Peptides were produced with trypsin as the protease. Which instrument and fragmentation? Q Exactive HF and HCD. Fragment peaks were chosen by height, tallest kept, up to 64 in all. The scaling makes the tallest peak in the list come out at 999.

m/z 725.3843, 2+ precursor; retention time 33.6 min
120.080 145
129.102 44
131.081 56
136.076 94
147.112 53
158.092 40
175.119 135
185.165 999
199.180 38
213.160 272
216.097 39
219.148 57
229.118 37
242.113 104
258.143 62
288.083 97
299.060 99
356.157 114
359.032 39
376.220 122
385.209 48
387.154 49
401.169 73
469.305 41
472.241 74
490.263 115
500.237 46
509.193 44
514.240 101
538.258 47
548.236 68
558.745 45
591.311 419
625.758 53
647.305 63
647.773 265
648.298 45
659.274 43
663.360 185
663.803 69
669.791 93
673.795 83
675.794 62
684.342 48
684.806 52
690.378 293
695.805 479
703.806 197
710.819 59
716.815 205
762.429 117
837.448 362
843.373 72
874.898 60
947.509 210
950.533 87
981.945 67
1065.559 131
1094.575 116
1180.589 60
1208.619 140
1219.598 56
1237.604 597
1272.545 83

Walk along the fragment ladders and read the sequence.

The 2+ precursor ion, m/z 725.3843, has neutral mass 1448.754 Da.

Starting from water plus a proton (19.018), the y series reads from the C-terminus:
y1 147.112: +128.094 = K
y3 376.220: +229.108 = a gap that could be Q + T
y4 490.263: +114.043 = N
y5 591.311: +101.048 = T
y6 690.378: +99.067 = V
y7 837.448: +147.070 = F
y8 950.533: +113.085 = L/I
y9 1065.559: +115.026 = D
y10 1180.589: +115.030 = D
y11 1237.604: +57.015 = G
Delta (MH+ - last y): 212.16 = a gap that could be L/I + V

Reading from the N-terminal end, the b series starts at a proton (1.007):
b2 213.160: +212.153 = a gap that could be L/I + V
b4 385.209: +172.049 = a gap that could be D + G
b5 500.237: +115.028 = D

What the steps support is [212.153 Da]GDDLFVTN[229.108 Da]K; they leave the rest open. Mass does not tell L from I, so L stands for either.

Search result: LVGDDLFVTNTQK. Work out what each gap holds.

212.153 = LV (calculated 212.152)
229.108 = TQ (calculated 229.106)
Whole peptide: calculated 1448.751 Da, measured 1448.754.

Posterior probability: 99%
Peak assignments: 120.080 is imm. F | 129.102 is y1-18 | 147.112 is y1 | 185.165 is a2 | 213.160 is b2 | 216.097 is internal-TN | 229.118 is internal-DL | 258.143 is y2-17 | 288.083 is internal-GDD | 376.220 is y3 | 385.209 is b4 | 387.154 is internal-VGDD | 401.169 is internal-GDDL | 472.241 is a5 | 490.263 is y4 | 500.237 is b5 | 591.311 is y5 | 690.378 is y6 | 837.448 is y7 | 950.533 is y8 | 1065.559 is y9 | 1180.589 is y10 | 1219.598 is y11-18 | 1237.604 is y11